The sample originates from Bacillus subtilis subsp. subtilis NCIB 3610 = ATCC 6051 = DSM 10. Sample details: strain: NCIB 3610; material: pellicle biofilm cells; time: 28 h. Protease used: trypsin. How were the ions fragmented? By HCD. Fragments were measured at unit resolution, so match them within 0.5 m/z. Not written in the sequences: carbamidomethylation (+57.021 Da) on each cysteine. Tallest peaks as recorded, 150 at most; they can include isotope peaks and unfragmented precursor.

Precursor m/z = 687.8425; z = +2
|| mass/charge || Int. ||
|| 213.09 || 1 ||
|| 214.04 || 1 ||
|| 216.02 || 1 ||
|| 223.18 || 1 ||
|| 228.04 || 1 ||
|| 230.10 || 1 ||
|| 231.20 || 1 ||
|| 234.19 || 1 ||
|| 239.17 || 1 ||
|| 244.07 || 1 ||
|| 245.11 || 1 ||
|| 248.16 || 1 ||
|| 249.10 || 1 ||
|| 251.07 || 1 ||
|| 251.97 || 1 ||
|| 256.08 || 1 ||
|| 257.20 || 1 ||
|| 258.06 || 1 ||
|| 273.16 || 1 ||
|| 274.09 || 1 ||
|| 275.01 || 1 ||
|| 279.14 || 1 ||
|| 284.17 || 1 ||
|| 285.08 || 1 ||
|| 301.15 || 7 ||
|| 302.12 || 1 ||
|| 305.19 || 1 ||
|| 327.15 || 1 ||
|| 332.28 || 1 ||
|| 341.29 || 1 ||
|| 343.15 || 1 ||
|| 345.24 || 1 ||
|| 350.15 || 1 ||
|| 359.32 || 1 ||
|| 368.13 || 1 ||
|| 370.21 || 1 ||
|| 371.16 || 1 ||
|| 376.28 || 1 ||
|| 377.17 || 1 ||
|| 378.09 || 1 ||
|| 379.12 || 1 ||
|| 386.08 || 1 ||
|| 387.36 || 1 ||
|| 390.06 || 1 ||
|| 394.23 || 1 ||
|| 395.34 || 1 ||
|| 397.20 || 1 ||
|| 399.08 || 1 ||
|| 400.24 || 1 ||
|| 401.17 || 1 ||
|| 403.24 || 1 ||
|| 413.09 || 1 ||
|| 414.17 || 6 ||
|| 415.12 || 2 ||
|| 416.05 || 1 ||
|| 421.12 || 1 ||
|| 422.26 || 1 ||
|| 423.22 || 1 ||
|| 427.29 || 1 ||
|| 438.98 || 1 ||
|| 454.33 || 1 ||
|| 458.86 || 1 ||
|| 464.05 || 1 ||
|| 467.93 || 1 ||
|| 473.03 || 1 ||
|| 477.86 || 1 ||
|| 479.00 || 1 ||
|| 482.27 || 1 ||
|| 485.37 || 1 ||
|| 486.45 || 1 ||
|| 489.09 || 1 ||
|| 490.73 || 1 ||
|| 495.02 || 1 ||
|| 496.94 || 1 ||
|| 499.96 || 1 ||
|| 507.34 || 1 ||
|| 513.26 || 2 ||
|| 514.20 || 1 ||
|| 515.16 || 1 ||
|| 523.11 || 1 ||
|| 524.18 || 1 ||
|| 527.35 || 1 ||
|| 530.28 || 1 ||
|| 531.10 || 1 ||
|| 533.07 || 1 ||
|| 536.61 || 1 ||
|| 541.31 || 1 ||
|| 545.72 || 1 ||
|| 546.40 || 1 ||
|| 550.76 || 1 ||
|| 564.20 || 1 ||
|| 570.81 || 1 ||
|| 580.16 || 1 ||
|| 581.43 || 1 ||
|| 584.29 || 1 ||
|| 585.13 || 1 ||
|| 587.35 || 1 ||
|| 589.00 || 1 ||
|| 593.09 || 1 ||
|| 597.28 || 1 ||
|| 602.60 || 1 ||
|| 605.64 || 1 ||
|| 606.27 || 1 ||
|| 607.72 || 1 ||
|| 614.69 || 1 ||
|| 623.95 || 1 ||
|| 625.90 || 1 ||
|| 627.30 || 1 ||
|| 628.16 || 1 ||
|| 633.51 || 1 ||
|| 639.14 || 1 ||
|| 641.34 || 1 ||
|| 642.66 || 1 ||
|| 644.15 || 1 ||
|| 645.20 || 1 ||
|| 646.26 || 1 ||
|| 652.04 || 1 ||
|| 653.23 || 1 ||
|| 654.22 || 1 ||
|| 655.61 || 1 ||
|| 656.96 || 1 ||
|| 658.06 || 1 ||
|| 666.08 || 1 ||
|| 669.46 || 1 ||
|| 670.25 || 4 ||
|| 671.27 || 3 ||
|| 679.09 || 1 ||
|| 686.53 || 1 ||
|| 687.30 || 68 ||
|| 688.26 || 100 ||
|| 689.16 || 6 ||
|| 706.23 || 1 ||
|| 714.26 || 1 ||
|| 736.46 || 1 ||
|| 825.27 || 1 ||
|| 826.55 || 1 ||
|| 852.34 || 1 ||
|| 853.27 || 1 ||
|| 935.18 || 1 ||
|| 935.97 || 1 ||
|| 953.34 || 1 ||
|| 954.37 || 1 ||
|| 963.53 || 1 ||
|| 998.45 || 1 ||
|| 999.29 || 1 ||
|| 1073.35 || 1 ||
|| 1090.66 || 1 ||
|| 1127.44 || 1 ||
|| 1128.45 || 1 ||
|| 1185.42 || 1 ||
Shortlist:
  GNLHTGRFDETK - 90%
Mods: none | Formula: C58H91N19O20 | Calculated mass: 1373.6688 Da | Error: +1.2 ppm | Backbone bonds with an ion: 5 of 11 | Organism: Bacillus subtilis | Precursor neutral mass: 1373.670 Da | Order not fixed by the main ion series: G1-L3, G6-D9, T11-K12
Fragment matches: 679.09 -> precursor-H2O²⁺, 248.16 -> y2, 953.34 -> y8, 1090.66 -> y9, 359.32 -> y3-H2O, 545.72 -> y9²⁺, 998.45 -> b9, 1127.44 -> b10, 394.23 -> a4, 954.37 -> y8 13C, 257.20 -> a3, 852.34 -> y7, 422.26 -> b4, 377.17 -> y3, 1128.45 -> b10 13C, 999.29 -> b9 13C, 853.27 -> y7 13C, 423.22 -> b4 13C